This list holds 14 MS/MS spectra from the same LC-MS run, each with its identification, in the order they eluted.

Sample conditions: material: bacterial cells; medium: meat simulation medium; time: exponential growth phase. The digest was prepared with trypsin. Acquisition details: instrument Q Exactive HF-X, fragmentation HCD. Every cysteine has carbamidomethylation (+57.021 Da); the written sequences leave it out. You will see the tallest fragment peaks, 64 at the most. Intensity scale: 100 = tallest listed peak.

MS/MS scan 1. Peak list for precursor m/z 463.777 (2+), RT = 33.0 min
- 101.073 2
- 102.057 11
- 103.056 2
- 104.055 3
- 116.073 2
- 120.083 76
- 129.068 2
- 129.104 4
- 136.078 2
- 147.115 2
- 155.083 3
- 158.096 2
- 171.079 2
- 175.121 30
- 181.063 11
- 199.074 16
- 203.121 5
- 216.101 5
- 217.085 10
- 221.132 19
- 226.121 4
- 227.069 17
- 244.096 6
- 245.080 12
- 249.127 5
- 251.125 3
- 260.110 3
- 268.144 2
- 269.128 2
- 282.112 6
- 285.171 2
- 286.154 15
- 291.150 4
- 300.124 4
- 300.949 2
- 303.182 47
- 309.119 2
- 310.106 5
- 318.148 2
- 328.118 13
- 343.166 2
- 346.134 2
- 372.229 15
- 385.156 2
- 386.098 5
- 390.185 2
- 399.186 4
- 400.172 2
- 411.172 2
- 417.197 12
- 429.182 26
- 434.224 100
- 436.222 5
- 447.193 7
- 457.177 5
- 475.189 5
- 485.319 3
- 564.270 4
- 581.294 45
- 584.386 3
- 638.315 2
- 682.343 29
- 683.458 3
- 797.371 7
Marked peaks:
147.115 → y(1)
372.229 → y(3)
485.319 → y(4)
584.386 → y(5)
683.458 → y(6)
244.096 → b(2)
343.166 → b(3)
129.104 → y(1)-H2O
227.069 → b(2)-NH3
216.101 → a(2)
101.073 → imm. Q
102.057 → imm. E
Leading candidate: NEVVIPQK
Confidence: 90%
Matched intensity: 11%
Cleavages seen: 5 of 7
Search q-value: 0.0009

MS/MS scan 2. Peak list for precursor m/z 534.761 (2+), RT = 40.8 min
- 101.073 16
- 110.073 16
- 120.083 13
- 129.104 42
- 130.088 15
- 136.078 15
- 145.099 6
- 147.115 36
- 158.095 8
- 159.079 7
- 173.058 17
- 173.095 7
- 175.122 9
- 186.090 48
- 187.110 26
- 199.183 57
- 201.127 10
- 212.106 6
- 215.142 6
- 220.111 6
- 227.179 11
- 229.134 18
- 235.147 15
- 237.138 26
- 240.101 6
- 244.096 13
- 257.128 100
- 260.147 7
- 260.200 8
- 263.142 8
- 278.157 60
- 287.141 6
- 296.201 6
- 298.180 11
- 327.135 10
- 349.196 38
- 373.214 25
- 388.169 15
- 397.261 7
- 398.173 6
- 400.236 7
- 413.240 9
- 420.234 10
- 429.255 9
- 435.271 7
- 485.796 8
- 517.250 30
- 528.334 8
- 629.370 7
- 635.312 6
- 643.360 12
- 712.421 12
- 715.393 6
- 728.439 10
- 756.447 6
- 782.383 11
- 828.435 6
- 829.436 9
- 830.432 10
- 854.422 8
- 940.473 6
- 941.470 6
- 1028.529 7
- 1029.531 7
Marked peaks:
147.115 → y(1)
373.214 → y(3)
635.312 → y(5)
782.383 → y(6)
159.079 → b(2)
287.141 → b(3)
129.104 → y(1)-H2O
130.088 → y(1)-NH3
101.073 → imm. Q
120.083 → imm. F
Leading candidate: TGQFFDPEK
Confidence: 90%
Matched intensity: 18%
Cleavages seen: 5 of 8
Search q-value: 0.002

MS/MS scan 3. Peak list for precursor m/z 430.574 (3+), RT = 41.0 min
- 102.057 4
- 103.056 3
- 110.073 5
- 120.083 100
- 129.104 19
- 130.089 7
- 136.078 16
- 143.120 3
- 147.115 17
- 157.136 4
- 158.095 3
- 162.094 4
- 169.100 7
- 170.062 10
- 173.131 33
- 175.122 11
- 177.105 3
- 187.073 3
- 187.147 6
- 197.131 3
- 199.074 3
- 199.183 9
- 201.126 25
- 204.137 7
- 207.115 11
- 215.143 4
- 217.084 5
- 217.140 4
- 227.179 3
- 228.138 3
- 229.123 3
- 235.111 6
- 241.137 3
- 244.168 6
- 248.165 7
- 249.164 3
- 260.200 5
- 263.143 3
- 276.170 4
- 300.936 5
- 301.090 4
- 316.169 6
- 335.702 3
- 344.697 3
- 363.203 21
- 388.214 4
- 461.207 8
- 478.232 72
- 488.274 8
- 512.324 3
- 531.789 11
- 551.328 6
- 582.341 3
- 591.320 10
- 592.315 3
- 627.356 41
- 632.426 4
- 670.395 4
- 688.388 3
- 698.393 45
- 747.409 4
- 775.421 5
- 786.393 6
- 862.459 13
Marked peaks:
147.115 → y(1)
204.137 → y(2)
688.388 → y(6)
344.697 → y(6)++
775.421 → y(7)
388.214 → y(7)++
130.089 → y(1)-NH3
Leading candidate: KIESGSIELEGK
Confidence: 85%
Matched intensity: 7%
Cleavages seen: 4 of 11
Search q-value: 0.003

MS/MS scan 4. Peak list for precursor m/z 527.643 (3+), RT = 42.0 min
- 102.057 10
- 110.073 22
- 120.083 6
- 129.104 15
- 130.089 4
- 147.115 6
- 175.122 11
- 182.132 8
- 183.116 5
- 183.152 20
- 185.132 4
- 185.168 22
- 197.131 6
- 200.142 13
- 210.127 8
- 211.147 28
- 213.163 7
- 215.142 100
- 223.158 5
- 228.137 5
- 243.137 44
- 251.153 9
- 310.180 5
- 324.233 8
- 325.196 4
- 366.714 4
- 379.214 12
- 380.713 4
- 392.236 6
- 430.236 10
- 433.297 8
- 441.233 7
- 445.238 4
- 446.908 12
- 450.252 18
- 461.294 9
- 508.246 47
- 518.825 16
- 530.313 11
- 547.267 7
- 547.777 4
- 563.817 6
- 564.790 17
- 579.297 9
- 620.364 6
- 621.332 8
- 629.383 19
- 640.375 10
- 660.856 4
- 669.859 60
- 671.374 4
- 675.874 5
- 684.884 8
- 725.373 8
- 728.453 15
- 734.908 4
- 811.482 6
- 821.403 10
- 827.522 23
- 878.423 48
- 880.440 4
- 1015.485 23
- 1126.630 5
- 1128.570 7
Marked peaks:
147.115 → y(1)
430.236 → y(4)
640.375 → y(6)
1126.630 → y(11)
563.817 → y(11)++
620.364 → y(12)++
684.884 → y(13)++
213.163 → b(2)
129.104 → y(1)-H2O
130.089 → y(1)-NH3
675.874 → y(13)-H2O++
185.168 → a(2)
102.057 → imm. E
Leading candidate: IVEIGSDVKPLPGEK
Confidence: 90%
Matched intensity: 13%
Cleavages seen: 6 of 14
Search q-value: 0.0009
Further peaks fit a co-eluting peptide: IEPLLHGGGQEAGFR/3 at m/z 527.62, with y(1) 175.122, b(2) 243.137, y(3) 379.214, y(4) 450.252, y(5) 579.297, y(8) 821.403, y(9) 878.423, y(10) 1015.485, y(11) 1128.570

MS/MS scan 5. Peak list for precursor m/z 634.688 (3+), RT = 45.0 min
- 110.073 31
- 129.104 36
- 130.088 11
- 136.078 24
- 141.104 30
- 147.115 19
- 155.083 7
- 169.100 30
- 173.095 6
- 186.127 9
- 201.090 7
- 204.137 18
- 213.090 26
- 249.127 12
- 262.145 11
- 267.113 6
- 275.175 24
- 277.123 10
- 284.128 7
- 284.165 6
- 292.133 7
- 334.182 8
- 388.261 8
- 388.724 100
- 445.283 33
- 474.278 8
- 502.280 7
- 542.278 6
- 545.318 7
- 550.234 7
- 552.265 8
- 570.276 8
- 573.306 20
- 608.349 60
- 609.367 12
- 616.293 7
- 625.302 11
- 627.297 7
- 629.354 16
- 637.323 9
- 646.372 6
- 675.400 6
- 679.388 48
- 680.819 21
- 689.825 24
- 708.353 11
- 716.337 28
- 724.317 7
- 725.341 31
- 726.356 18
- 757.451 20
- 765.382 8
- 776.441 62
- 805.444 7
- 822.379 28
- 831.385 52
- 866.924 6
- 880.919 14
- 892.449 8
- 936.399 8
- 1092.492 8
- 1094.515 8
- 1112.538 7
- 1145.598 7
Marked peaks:
147.115 → y(1)
262.145 → y(2)
892.449 → y(7)
1145.598 → y(10)
573.306 → y(10)++
629.354 → b(5)
757.451 → b(6)
129.104 → y(1)-H2O
130.088 → y(1)-NH3
Leading candidate: LRDMIKPGVTTWEIDK
Confidence: 90%
Matched intensity: 13%
Cleavages seen: 5 of 15
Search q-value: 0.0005
Further peaks fit a co-eluting peptide: EFVGHGVGPTMHEAPDVPAYGLAGK/4 at m/z 634.82, with y(2) 204.137, y(3) 275.175, b(2) 277.123, y(4) 388.261, y(5) 445.283, b(5) 570.276, y(6) 608.349, b(6) 627.297, y(7) 679.388, y(8) 776.441, b(11) 1112.538

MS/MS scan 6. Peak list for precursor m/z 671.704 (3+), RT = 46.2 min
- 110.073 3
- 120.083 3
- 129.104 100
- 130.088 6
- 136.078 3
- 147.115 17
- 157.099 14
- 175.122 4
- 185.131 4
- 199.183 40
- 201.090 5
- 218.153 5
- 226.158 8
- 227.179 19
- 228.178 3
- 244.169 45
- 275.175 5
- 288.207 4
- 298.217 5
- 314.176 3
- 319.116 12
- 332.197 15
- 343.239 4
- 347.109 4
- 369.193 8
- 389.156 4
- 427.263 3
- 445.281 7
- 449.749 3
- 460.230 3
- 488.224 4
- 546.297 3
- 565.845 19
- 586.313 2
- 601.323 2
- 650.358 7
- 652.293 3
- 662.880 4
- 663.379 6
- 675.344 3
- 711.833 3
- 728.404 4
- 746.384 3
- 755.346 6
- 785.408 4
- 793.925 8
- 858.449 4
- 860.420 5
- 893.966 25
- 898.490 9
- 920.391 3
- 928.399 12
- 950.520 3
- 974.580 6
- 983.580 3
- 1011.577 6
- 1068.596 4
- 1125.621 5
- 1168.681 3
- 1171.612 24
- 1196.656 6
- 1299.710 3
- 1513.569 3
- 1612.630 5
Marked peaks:
175.122 → y(1)
288.207 → y(2)
546.297 → y(4)
675.344 → y(5)
746.384 → y(6)
860.420 → y(7)
1171.612 → y(10)
586.313 → y(10)++
1299.710 → y(11)
650.358 → y(11)++
728.404 → y(13)++
793.925 → y(14)++
858.449 → y(15)++
893.966 → y(16)++
227.179 → b(2)
298.217 → b(3)
427.263 → b(4)
785.408 → y(14)-NH3++
199.183 → a(2)
314.176 → int(IAE)
389.156 → int(AEMG)
Leading candidate: IIAEMGVKPTINAEEEIR
Confidence: 99%
Matched intensity: 31%
Cleavages seen: 12 of 17
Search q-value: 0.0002

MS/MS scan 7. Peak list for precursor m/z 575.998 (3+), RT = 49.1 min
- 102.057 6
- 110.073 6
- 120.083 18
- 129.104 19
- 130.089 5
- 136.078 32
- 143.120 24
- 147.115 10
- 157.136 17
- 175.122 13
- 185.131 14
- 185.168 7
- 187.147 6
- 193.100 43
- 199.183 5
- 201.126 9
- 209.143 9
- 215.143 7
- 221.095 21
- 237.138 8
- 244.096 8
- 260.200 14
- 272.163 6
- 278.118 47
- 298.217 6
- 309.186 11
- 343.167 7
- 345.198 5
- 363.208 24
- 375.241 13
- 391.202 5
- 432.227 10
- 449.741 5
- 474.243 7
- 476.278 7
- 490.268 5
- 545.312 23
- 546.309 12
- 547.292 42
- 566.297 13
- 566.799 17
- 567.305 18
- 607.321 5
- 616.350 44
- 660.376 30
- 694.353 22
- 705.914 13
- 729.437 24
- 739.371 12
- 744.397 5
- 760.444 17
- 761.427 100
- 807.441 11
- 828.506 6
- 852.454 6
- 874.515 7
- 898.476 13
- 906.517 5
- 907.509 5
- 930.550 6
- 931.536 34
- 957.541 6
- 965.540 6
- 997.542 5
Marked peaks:
175.122 → y(1)
432.227 → y(3)
545.312 → y(4)
616.350 → y(5)
729.437 → y(6)
828.506 → y(7)
898.476 → b(8)
449.741 → b(8)++
997.542 → b(9)
490.268 → b(9)-H2O++
298.217 → int(IAL)
102.057 → imm. E
Leading candidate: ANKLNVEEVIALQER
Confidence: 99%
Matched intensity: 17%
Cleavages seen: 6 of 14
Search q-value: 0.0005
Further peaks fit a co-eluting peptide: QDVLSMTDLK/2 at m/z 575.30, with y(1) 147.115, b(2) 244.096, y(2) 260.200, b(3) 343.167, y(4) 476.278, y(5) 607.321, y(6) 694.353, y(7) 807.441

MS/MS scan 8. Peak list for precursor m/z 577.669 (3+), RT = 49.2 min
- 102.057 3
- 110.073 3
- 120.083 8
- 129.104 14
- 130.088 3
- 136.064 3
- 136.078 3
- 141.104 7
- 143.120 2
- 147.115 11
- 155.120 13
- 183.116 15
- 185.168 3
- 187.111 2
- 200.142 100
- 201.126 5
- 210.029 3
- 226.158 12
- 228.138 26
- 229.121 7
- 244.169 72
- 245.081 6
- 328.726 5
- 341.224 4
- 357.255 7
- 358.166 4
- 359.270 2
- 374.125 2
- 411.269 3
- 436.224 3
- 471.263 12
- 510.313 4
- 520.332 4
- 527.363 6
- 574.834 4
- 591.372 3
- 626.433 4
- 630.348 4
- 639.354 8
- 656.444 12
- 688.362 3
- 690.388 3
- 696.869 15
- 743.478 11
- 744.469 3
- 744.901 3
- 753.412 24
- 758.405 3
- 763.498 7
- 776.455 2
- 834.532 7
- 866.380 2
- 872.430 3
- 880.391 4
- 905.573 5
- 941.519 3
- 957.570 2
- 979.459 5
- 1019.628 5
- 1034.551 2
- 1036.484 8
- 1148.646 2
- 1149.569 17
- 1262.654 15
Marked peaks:
147.115 → y(1)
359.270 → y(3)
656.444 → y(6)
328.726 → y(6)++
743.478 → y(7)
957.570 → y(9)
129.104 → y(1)-H2O
130.088 → y(1)-NH3
872.430 → b(7)-NH3
436.224 → b(7)-H2O++
102.057 → imm. E
120.083 → imm. F
Leading candidate: QKQFLEDVSPTVIVK
Confidence: 90%
Matched intensity: 14%
Cleavages seen: 5 of 14
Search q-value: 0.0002
Further peaks fit a co-eluting peptide: NILDEENAAHVGIIPK/3 at m/z 578.32, with b(2) 228.138, y(2) 244.169, b(3) 341.224, y(3) 357.255, y(5) 527.363, y(6) 626.433, y(7) 763.498, y(8) 834.532, y(9) 905.573

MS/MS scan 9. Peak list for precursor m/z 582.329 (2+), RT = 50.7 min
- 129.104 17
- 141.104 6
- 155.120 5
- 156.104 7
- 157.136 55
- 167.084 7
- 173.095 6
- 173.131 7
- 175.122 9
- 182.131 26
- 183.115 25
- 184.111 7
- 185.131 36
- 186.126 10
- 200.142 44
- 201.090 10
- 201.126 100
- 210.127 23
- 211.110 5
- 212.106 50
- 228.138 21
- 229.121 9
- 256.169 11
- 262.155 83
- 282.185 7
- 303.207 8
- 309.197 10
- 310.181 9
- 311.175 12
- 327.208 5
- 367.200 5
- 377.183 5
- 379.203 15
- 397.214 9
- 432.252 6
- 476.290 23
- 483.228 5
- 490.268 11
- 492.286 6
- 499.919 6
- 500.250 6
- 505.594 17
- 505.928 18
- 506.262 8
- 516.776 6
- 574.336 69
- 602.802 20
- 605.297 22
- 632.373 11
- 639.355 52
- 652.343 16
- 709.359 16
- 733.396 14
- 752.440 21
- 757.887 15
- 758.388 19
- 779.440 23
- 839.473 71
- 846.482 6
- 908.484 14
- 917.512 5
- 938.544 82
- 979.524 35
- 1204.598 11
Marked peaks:
303.207 → y(3)
432.252 → y(4)
632.373 → y(6)
779.440 → y(7)
908.484 → y(8)
979.524 → y(9)
490.268 → y(9)++
185.131 → b(2)
256.169 → b(3)
129.104 → y(1)-H2O
367.200 → b(4)-H2O
157.136 → a(2)
Leading candidate: ALAEFSIEGVK
Confidence: 99%
Matched intensity: 18%
Cleavages seen: 6 of 10
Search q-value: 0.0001

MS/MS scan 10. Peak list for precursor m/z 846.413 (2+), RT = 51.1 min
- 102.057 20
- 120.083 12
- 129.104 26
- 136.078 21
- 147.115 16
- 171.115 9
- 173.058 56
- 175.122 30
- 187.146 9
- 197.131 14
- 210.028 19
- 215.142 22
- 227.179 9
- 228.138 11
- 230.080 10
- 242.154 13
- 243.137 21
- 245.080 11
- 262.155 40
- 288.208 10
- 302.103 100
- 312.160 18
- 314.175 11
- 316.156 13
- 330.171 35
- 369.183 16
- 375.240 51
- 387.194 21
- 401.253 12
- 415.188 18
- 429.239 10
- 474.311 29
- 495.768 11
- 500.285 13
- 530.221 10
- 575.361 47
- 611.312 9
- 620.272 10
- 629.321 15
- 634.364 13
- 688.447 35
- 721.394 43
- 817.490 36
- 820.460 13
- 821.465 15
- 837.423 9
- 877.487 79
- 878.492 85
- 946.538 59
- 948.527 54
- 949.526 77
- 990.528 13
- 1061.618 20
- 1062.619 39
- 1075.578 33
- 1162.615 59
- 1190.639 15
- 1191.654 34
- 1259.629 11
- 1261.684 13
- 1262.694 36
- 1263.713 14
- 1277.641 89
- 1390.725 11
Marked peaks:
175.122 → y(1)
262.155 → y(2)
375.240 → y(3)
474.311 → y(4)
575.361 → y(5)
688.447 → y(6)
817.490 → y(7)
946.538 → y(8)
1075.578 → y(9)
1162.615 → y(10)
1277.641 → y(11)
1390.725 → y(12)
173.058 → b(2)
302.103 → b(3)
415.188 → b(4)
530.221 → b(5)
1259.629 → y(11)-H2O
387.194 → a(4)
243.137 → int(EL)
245.080 → int(DE)
316.156 → int(LDS)
102.057 → imm. E
Leading candidate: GDELDSEEELTVLSR
Confidence: 99%
Matched intensity: 46%
Cleavages seen: 13 of 14
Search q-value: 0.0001
Further peaks fit a co-eluting peptide: LTDVAELAGVSATTVSR/2 at m/z 845.47, with b(2) 215.142, b(3) 330.171, b(4) 429.239, b(6) 629.321, y(6) 634.364, y(7) 721.394, y(8) 820.460, y(9) 877.487, y(10) 948.527

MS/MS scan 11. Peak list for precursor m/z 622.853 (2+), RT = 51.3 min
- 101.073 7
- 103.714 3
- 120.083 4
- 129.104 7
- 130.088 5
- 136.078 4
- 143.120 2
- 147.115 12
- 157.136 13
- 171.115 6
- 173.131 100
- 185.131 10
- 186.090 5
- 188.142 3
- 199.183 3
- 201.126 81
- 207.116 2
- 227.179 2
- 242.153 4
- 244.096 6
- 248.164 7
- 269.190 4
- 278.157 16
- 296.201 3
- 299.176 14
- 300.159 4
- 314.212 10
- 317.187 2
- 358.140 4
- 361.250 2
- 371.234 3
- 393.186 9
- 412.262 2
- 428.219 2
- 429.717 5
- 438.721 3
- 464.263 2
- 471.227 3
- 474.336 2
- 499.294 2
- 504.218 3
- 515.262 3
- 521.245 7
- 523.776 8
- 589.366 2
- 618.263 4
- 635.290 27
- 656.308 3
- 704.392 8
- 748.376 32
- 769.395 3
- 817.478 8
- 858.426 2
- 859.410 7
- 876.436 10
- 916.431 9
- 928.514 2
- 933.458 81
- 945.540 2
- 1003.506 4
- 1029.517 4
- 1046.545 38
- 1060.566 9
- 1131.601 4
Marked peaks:
147.115 → y(1)
248.164 → y(2)
361.250 → y(3)
474.336 → y(4)
589.366 → y(5)
704.392 → y(6)
817.478 → y(7)
945.540 → y(8)
1060.566 → y(9)
1131.601 → y(10)
185.131 → b(2)
300.159 → b(3)
428.219 → b(4)
129.104 → y(1)-H2O
130.088 → y(1)-NH3
928.514 → y(8)-NH3
464.263 → y(8)-H2O++
157.136 → a(2)
101.073 → imm. Q
Leading candidate: LADQLDDLITK
Confidence: 90%
Matched intensity: 16%
Cleavages seen: 10 of 10
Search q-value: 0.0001
Further peaks fit a co-eluting peptide: SLLGQLNQDMK/2 at m/z 623.84, with b(2) 201.126, y(2) 278.157, b(3) 314.212, b(4) 371.234, y(3) 393.186, b(5) 499.294, y(4) 521.245, y(5) 635.290, y(6) 748.376, y(7) 876.436, y(8) 933.458, y(9) 1046.545

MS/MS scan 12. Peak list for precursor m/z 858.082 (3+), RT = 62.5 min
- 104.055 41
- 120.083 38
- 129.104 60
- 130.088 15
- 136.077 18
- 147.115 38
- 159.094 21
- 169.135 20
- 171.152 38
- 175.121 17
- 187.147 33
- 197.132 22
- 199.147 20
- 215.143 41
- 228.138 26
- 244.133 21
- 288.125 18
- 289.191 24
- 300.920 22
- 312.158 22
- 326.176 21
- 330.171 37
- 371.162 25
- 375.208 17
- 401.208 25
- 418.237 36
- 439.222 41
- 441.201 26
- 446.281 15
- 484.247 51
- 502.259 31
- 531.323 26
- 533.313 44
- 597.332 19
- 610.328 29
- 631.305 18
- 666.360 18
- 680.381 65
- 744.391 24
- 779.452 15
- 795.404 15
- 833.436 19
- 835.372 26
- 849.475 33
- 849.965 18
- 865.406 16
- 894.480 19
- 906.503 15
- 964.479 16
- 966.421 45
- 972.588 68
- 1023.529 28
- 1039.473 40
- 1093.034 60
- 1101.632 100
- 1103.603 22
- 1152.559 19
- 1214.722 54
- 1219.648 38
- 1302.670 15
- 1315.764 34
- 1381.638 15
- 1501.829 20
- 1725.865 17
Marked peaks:
147.115 → y(1)
439.222 → y(3)
666.360 → y(5)
795.404 → y(6)
1039.473 → y(8)
1152.559 → y(9)
1381.638 → y(11)
199.147 → b(2)
833.436 → b(8)
964.479 → b(9)
129.104 → y(1)-H2O
130.088 → y(1)-NH3
171.152 → a(2)
104.055 → imm. M
120.083 → imm. F
136.077 → imm. Y
Leading candidate: VVGDMALFMVQNDLDEENIYEK
Confidence: 90%
Matched intensity: 24%
Cleavages seen: 10 of 21
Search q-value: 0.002

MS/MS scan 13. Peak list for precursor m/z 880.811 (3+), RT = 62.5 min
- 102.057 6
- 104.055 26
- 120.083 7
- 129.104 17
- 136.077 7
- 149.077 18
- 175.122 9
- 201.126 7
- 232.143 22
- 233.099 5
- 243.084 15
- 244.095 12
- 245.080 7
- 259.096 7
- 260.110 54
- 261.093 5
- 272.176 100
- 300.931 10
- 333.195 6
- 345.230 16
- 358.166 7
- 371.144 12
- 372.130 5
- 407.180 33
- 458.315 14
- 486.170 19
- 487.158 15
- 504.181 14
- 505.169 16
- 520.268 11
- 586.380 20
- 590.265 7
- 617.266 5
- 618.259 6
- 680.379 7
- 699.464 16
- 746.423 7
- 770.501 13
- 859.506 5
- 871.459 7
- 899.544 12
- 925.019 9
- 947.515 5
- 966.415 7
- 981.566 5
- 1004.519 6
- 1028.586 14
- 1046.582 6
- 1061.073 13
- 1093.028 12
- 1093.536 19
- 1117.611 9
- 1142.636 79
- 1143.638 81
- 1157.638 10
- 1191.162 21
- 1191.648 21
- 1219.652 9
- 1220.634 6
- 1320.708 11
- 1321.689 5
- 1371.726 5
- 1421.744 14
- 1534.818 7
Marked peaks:
175.122 → y(1)
232.143 → y(2)
345.230 → y(3)
458.315 → y(4)
586.380 → y(5)
699.464 → y(6)
770.501 → y(7)
899.544 → y(8)
1028.586 → y(9)
1157.638 → y(10)
1421.744 → y(12)
1534.818 → y(13)
1004.519 → y(17)++
1061.073 → y(18)++
1117.611 → y(19)++
1191.162 → y(20)++
260.110 → b(2)
407.180 → b(3)
520.268 → b(4)
1219.652 → b(10)
1320.708 → b(11)
243.084 → b(2)-NH3
102.057 → imm. E
104.055 → imm. M
120.083 → imm. F
136.077 → imm. Y
Leading candidate: MQFILDTEKITYEEEALQIIGR
Confidence: 90%
Matched intensity: 40%
Cleavages seen: 17 of 21
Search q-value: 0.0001

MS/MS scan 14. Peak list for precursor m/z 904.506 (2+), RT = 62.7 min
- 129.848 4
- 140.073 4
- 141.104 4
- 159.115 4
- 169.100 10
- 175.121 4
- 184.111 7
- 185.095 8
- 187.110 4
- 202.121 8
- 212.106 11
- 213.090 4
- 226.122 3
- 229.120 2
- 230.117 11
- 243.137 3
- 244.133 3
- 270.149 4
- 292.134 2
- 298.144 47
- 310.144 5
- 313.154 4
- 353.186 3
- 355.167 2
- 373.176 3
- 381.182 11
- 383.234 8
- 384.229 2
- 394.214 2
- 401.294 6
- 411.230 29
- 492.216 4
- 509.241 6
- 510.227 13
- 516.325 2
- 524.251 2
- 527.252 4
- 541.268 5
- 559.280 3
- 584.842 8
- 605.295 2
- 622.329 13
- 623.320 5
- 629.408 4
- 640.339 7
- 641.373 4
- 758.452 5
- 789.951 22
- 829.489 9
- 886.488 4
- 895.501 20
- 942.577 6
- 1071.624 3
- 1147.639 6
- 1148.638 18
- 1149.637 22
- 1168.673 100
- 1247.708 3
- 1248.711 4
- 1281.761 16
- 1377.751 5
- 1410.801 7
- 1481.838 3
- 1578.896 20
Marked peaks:
175.121 → y(1)
401.294 → y(3)
516.325 → y(4)
629.408 → y(5)
758.452 → y(6)
829.489 → y(7)
942.577 → y(8)
1071.624 → y(9)
1168.673 → y(10)
584.842 → y(10)++
1281.761 → y(11)
1410.801 → y(12)
1481.838 → y(13)
1578.896 → y(14)
789.951 → y(14)++
230.117 → b(2)
527.252 → b(5)
640.339 → b(6)
212.106 → b(2)-H2O
213.090 → b(2)-NH3
310.144 → b(3)-NH3
381.182 → b(4)-NH3
509.241 → b(5)-H2O
510.227 → b(5)-NH3
622.329 → b(6)-H2O
202.121 → a(2)
895.501 → parent-H2O++
141.104 → int(PA-CO)
169.100 → int(PA)
229.120 → int(LD)
243.137 → int(EL)
270.149 → int(TPA)
298.144 → int(PAE)
411.230 → int(PAEL)
Leading candidate: QTPAELPELAELDLIR
Confidence: 99%
Matched intensity: 74%
Cleavages seen: 13 of 15
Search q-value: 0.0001